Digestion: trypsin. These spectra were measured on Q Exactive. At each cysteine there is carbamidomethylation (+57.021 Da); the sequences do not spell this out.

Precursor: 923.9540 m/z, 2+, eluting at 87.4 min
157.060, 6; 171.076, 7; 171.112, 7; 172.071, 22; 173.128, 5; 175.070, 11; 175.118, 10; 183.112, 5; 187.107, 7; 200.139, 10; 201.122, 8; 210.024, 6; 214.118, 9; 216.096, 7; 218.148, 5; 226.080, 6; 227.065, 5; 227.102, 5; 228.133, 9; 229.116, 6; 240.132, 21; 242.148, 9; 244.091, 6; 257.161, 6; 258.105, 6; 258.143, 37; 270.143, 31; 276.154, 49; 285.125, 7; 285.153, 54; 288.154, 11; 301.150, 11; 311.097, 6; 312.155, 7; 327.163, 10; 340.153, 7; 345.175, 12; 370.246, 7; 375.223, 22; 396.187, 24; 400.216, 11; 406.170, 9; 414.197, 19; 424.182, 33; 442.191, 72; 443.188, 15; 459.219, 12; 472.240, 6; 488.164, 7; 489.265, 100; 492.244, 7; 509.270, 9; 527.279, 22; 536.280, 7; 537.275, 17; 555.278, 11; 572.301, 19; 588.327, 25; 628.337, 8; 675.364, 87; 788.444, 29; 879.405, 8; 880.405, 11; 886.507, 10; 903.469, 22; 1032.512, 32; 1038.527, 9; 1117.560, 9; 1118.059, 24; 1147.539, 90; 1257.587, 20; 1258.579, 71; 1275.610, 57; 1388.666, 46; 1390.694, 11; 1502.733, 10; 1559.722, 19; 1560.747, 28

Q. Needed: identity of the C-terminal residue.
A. Lysine [K].

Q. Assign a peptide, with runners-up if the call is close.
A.
1. SSLGNLQDEDISVNVEK (0.99)

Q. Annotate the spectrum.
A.
y4	489.265
y10	1147.539
y6	675.364
b5-17	442.191
y11-17	1258.579
y11	1275.610
int. LGN	285.153
y2	276.154
y12	1388.666
y2-18	258.143
y9	1032.512
b3-18	270.143
y7	788.444
y5	588.327
y3	375.223
y8	903.469
int. GN	172.071
y11-18	1257.587
b6	572.301
y14	1559.722
b5	459.219
b4	345.175
int. SVN	301.150
b2	175.070
b6-17	555.278
int. SVNV	400.216
b3	288.154
int. NL-28	200.139
b4-18	327.163
y13	1502.733
int. LQ	242.148
int. NL	228.133
int. VN	214.118
int. SL	201.122
int. QD-28	216.096
int. SV	187.107
int. LG	171.112
y4-17	472.240
int. DI	229.116
b2-18	157.060
int. QD	244.091
int. SL-28	173.128
int. SL-18	183.112

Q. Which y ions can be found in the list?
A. y2, y3, y4, y5, y6, y7, y8, y9, y10, y11, y12, y13 and y14.

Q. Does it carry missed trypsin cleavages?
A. No site was missed.

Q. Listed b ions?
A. b2, b3, b4, b5 and b6.